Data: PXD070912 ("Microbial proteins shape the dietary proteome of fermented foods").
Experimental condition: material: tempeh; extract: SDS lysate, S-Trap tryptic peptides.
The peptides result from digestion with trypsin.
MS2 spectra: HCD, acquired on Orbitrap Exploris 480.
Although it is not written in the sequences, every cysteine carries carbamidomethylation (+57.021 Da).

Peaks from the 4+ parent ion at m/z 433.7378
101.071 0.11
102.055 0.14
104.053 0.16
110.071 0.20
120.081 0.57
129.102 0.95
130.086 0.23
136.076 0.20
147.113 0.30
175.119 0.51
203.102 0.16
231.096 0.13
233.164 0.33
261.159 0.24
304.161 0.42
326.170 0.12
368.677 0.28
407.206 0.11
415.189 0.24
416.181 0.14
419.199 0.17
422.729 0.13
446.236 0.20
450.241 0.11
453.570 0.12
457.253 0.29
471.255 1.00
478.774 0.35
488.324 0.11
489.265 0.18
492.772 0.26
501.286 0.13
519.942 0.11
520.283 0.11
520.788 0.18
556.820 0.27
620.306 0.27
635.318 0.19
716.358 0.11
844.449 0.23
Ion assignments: 147.113 y1, 489.265 y4, 620.306 y5, 457.253 b7++, 492.772 b8++, 556.820 b9++, 453.570 b11+++, 129.102 y1-H2O, 130.086 y1-NH3, 471.255 y4-H2O, 101.071 imm. Q, 102.055 imm. E, 104.053 imm. M, 120.081 imm. F
Ranking:
- RFRLPENAKMDQVK: fairly confident, 90%
Formula: C75H126N24O21S
Bonds covered: 6 of 13
Neutral mass: 1730.922 Da
Order not shown by the fragments: R1-N7, Q12-V13